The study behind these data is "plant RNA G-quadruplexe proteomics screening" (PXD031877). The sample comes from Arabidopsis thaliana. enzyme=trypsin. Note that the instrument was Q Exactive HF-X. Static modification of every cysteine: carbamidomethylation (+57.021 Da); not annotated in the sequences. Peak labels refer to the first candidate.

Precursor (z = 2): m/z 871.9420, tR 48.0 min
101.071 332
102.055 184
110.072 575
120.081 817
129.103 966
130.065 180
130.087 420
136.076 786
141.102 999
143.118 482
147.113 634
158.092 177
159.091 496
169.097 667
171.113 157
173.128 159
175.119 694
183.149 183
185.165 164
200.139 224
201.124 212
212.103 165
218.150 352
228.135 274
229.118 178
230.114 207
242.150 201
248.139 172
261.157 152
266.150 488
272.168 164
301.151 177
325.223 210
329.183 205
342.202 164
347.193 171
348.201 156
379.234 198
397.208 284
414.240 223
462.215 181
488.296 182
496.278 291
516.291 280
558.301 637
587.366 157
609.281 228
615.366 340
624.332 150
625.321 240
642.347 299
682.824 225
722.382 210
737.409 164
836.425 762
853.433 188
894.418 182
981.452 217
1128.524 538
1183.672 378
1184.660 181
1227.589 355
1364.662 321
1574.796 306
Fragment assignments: {"102.055": "imm E", "110.072": "imm H", "120.081": "imm F", "129.103": "y1-H2O", "130.087": "y1-NH3", "141.102": "a2", "147.113": "y1", "169.097": "b2", "200.139": "y2-H2O", "201.124": "y2-NH3", "218.150": "y2", "229.118": "int. DI", "248.139": "b3-H2O", "266.150": "b3", "329.183": "y3-H2O", "347.193": "y3", "348.201": "int. PLH", "379.234": "b4", "462.215": "y4", "488.296": "a5", "516.291": "b5", "587.366": "a6", "609.281": "y5", "615.366": "b6", "682.824": "y12++", "722.382": "y6", "836.425": "y15++", "894.418": "y8", "981.452": "y9", "1128.524": "y10", "1227.589": "y11", "1364.662": "y12", "1574.796": "y14"}
Matches:
1) APPLHVFSGDIFDEAK (high, 99%)
Bond coverage: 14 of 15
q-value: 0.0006
Stretches of unproven order: G9-D10